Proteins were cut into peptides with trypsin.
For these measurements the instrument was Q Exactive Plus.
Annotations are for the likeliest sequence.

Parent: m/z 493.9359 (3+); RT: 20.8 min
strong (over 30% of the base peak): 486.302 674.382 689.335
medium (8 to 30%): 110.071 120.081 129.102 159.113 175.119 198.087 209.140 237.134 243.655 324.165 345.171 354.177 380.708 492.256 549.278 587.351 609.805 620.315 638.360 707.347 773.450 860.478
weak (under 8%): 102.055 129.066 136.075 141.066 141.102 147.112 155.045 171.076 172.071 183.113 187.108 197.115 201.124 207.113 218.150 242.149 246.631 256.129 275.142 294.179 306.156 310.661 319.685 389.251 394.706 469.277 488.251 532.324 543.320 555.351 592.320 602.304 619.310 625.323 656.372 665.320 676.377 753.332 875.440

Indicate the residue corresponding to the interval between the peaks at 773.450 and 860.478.
For a gap of 87.028, the match is serine (S), with residue mass 87.032.

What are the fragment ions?
110.071,immonium H
129.066,internal AG
159.113,internal VS-CO
175.119,y1
187.108,internal VS
209.140,a2
237.134,b2
243.655,y4(2+)
246.631,b5(2+)
256.129,internal SPA
275.142,b6(2+)
294.179,y5(2+)
306.156,b3-H2O
310.661,b7(2+)
324.165,b3
345.171,b8-H2O(2+)
354.177,b8(2+)
389.251,y3
394.706,b9-H2O(2+)
469.277,y4-NH3
486.302,y4
492.256,b5
549.278,b6
587.351,y5
592.320,a7
602.304,b7-H2O
620.315,b7
656.372,y6-H2O
674.382,y6
689.335,b8-H2O
707.347,b8
773.450,y7
860.478,y8
875.440,b10-H2O

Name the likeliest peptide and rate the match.
HVSPAGASVSTPLTR (very strong)

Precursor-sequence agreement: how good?
Referenced to the computed m/z of 493.9353, the error is +1.2 ppm.

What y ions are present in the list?
y1, y3, y4, y5, y6, y7 and y8.